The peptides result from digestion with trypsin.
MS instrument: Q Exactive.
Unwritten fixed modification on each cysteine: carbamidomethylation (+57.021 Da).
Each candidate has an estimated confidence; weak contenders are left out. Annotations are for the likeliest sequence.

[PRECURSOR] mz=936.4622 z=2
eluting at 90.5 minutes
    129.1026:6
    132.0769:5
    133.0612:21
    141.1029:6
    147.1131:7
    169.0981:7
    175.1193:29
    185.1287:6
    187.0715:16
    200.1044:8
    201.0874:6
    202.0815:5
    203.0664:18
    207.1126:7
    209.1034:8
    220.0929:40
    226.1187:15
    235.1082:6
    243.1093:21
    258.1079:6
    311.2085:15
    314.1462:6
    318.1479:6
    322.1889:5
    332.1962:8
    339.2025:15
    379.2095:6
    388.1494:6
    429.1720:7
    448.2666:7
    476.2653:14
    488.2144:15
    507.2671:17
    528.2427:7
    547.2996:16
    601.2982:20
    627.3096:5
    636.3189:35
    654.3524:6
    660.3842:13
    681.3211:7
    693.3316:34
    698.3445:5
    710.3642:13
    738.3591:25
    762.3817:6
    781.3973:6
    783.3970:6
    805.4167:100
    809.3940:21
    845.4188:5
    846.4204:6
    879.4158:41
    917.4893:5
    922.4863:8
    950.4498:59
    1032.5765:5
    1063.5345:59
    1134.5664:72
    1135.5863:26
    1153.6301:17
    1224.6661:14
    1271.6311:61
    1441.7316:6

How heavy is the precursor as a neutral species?
The expression (m/z − 1.00728) × 2 evaluates to 1870.910 Da.

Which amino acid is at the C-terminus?
Arginine, i.e. R.

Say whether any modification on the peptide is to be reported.
No modification to report.

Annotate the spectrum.
175.1193 y1 +R; 322.1889 y2 +F; 379.2095 y3 +G; 507.2671 y4 +Q; 636.3189 y5 +E; 693.3316 y6 +G; 879.4158 y7 +W; 950.4498 y8 +A; 1063.5345 y9 +L; 1134.5664 y10 +A; 1271.6311 y11 +H; 1441.7316 y13 +GL; 805.4167 y15^2 +PA; 488.2144 b5; 601.2982 b6 +L; 738.3591 b7 +H; 809.3940 b8 +A; 922.4863 b9 +L; 627.3096 y11-H2O^2; 235.1082 a2; 710.3642 a7; 781.3973 a8; 141.1029 internal PA-CO; 169.0981 internal PA; 187.0715 internal GE; 209.1034 internal HA; 226.1187 internal PAG; 258.1079 internal EQ; 339.2025 internal PAGL; 476.2653 internal PAGLH; 547.2996 internal PAGLHA

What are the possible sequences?
FDPAGLHALAWGEQGFR
ID confidence: 99%
Other candidates: none
Likely interfering peptide: ALFANMAGSLIEHEQIK, charge 2, m/z 936.49; its peaks: 147.1131 y1; 185.1287 b2; 332.1962 b3; 783.3970 y6; 1153.6301 y10; 1224.6661 y11